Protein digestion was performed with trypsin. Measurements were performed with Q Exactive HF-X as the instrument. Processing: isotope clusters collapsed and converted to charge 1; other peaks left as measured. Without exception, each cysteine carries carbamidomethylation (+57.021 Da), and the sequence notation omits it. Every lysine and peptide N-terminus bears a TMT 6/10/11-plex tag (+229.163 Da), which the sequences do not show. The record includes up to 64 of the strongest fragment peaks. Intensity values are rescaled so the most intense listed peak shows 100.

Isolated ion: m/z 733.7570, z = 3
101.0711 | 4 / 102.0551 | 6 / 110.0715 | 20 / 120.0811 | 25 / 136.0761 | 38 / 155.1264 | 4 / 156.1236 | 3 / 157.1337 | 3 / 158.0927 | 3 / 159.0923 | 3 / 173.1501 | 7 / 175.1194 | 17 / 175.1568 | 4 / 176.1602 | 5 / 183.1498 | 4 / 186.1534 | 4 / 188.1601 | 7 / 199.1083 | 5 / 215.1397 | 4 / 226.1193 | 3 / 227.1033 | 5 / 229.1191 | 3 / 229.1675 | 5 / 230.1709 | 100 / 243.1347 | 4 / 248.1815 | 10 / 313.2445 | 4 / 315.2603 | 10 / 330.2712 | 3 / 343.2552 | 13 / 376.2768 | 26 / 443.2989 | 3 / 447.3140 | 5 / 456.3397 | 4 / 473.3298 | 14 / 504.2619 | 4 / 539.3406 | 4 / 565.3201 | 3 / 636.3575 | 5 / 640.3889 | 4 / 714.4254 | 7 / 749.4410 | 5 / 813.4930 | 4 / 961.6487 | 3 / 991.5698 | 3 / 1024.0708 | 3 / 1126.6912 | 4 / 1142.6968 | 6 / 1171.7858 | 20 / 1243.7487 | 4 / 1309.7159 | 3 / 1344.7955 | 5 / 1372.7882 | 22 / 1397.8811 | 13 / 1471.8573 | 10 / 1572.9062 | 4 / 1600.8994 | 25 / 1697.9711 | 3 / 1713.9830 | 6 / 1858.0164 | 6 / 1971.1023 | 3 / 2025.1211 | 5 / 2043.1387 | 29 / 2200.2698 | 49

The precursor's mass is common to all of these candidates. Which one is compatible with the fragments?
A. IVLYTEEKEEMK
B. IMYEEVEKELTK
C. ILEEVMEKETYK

C
Ion types: b and y; matched: 3 for A, 2 for B and 8 for C.

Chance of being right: 99%
Matched peaks: imm(E) = 102.0551 | imm(Y) = 136.0761 | whole tag = 230.1709 | a1+ = 315.2603 | b1+ = 343.2552 | y1+ = 376.2768 | b2+ = 456.3397 | y2+ = 539.3406 | y3+ = 640.3889 | b4+ = 714.4254 | b5+ = 813.4930 | y5+ = 1126.6912